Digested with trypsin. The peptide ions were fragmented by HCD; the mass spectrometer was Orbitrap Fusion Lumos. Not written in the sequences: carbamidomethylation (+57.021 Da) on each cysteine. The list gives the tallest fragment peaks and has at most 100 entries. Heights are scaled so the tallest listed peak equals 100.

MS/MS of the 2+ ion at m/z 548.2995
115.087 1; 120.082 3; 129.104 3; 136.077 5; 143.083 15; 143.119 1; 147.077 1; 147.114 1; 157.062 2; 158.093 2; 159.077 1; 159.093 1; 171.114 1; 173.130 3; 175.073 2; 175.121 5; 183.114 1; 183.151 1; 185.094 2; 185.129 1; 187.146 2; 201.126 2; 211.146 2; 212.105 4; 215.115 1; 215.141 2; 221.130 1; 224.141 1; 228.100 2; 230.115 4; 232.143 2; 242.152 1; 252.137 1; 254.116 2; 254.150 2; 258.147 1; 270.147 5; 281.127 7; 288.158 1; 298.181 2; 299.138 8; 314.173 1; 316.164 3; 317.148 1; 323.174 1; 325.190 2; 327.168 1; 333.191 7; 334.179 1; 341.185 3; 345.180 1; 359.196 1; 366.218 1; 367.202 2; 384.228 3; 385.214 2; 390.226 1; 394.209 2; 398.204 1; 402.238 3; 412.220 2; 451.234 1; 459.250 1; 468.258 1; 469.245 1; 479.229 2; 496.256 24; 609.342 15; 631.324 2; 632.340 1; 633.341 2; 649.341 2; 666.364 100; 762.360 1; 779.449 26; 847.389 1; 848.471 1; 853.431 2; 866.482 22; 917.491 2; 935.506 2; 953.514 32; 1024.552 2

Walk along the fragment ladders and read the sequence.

The 2+ precursor ion, m/z 548.2995, has neutral mass 1094.584 Da.

y series | from C-terminus | start H2O + H+ (19.018):
y1 175.121: +156.103 = R
y2 232.143: +57.022 = G
y3 333.191: +101.048 = T
y4 496.256: +163.065 = Y
y5 609.342: +113.086 = L/I
y6 666.364: +57.022 = G
y7 779.449: +113.085 = L/I
y8 866.482: +87.033 = S
y9 953.514: +87.032 = S
y10 1024.552: +71.038 = A
Taking the last y ion from MH+ leaves 71.04 = A

Reading the b ions from the N-terminus, with a proton (1.007) as the start:
b2 143.083: +142.076 = perhaps A + A
b3 230.115: +87.032 = S
b4 317.148: +87.033 = S

It matches AASSLGLYTGR, which is 1094.572 Da by calculation. These steps cannot tell L from I.

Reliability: very strong
Matched peaks: 115.087 is a2, 136.077 is immonium Y, 143.083 is b2, 143.119 is internal LG-CO, 147.077 is internal SS-CO, 157.062 is internal SS-H2O, 158.093 is y1-NH3, 159.077 is internal AS, 171.114 is internal LG, 173.130 is internal SL-CO, 175.073 is internal SS, 175.121 is y1, 183.114 is internal SL-H2O, 201.126 is internal SL, 212.105 is b3-H2O, 215.115 is y2-NH3, 230.115 is b3, 232.143 is y2, 258.147 is internal SLG, 270.147 is internal SSL-H2O, 288.158 is internal SSL, 299.138 is b4-H2O, 316.164 is y3-NH3, 317.148 is b4, 333.191 is y3, 334.179 is internal GLY, 345.180 is internal SSLG, 359.196 is internal ASSL, 390.226 is y7++, 412.220 is b5-H2O, 468.258 is y9-H2O++, 469.245 is b6-H2O, 479.229 is y4-NH3, 496.256 is y4, 609.342 is y5, 649.341 is y6-NH3, 666.364 is y6, 779.449 is y7, 848.471 is y8-H2O, 866.482 is y8, 935.506 is y9-H2O, 953.514 is y9, 1024.552 is y10